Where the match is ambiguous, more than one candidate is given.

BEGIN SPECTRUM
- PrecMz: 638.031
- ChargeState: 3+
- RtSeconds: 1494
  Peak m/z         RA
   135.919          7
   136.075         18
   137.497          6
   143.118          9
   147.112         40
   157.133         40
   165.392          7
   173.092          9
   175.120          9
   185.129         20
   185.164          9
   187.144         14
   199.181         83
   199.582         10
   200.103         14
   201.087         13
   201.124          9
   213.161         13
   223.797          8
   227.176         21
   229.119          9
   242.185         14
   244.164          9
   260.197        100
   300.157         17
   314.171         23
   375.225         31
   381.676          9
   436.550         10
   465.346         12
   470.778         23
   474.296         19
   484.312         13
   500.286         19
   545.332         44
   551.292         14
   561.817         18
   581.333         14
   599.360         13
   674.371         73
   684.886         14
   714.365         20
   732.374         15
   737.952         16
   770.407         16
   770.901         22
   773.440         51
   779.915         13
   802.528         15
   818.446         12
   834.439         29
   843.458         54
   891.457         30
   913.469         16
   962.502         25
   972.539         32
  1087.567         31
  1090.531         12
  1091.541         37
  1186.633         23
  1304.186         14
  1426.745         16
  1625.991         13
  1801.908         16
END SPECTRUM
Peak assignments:
y1 +K	147.112
y2 +L	260.197
y3 +D	375.225
y4 +V	474.296
y5 +A	545.332
y6 +E	674.371
y7 +V	773.440
y9 +AQ	972.539
y10 +D	1087.567
y11 +V	1186.633
y15^2+	843.458
b2 +LL	227.176
b4 +KE	484.312
b8^2+	470.778
y2-H2O	242.185
y14-H2O^2+	770.407
y14-NH3^2+	770.901
b5-NH3	581.333
b10-NH3^2+	561.817
b15-NH3^2+	818.446
a2	199.181
int(EA-CO)	173.092
int(AQ)	200.103
int(EA)	201.087
int(VE-CO)	201.124
int(VE)	229.119
int(VEA)	300.157
int(KENK)	500.286
Putative peptide: LLKENKVDAQVEAVDLK
Confidence in the match: near certain, 99%
Competing matches: none close
Modifications: none
Molecular formula: C84H146N22O28
Backbone bonds with an ion: 12 of 16
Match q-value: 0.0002
From protein: PTS system, Lactose/Cellobiose specific IIB subunit (ANACAC_02150, B0MFQ1)
Residues: 25-41
Organism: Anaerostipes caccae
Measured neutral mass: 1911.071 Da
Residues whose order the peaks leave open: K3-E4, N5-K6, A9-Q10
Looks chimeric with: AIEAGPYAELNK (2+, m/z 638.34): b2 185.129, b3 314.171, y7 834.439, y8 891.457, y9 962.502, y10 1091.541

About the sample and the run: The study's record names Anaerostipes caccae and Pseudoramibacter alactolyticus. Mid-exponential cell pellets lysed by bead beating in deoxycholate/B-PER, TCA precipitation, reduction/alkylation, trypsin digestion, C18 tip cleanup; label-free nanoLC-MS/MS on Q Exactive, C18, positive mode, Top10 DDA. Experimental condition: material: cells; time: mid-exponential phase. Peptides were produced with trypsin as the protease. Instrument used: Q Exactive. Fragmentation used: HCD.